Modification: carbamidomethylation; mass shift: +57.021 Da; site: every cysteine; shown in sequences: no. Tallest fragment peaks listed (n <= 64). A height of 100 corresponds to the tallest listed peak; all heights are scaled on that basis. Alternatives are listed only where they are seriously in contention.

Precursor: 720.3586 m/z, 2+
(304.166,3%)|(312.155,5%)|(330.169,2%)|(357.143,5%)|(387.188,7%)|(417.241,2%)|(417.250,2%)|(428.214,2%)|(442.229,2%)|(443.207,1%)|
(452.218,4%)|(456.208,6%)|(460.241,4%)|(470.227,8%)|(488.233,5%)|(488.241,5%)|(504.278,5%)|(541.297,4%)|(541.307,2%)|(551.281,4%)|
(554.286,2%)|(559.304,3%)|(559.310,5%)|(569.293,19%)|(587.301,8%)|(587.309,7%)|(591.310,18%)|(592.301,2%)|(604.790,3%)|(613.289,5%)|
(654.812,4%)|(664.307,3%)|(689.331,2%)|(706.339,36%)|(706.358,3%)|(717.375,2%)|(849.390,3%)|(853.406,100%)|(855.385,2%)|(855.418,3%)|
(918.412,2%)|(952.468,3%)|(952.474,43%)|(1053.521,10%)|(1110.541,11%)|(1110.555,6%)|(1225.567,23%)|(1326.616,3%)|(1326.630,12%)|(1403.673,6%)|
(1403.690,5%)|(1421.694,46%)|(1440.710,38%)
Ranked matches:
1. LTDGTVFDSSIER (confidence 99%)
Precursor error: +6.0 ppm
Intensity explained: 64%
Bonds covered: 11 of 12
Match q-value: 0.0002
Neutral mass: 1438.703 Da
Explained peaks: 304.166: y2 | 417.250: y3 | 504.278: y4 | 591.310: y5 | 706.339: y6 | 853.406: y7 | 952.474: y8 | 1053.521: y9 | 1110.541: y10 | 1225.567: y11 | 613.289: y11²⁺ | 1326.616: y12 | 330.169: b3 | 387.188: b4 | 488.233: b5 | 587.301: b6 | 849.390: b8 | 654.812: y12-H2O²⁺ | 312.155: b3-H2O | 470.227: b5-H2O | 569.293: b6-H2O | 918.412: b9-H2O | 460.241: a5 | 559.310: a6

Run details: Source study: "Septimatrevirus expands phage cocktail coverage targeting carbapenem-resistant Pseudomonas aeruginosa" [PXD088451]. The protein sample was treated with trypsin for digestion. Acquisition was done on timsTOF HT.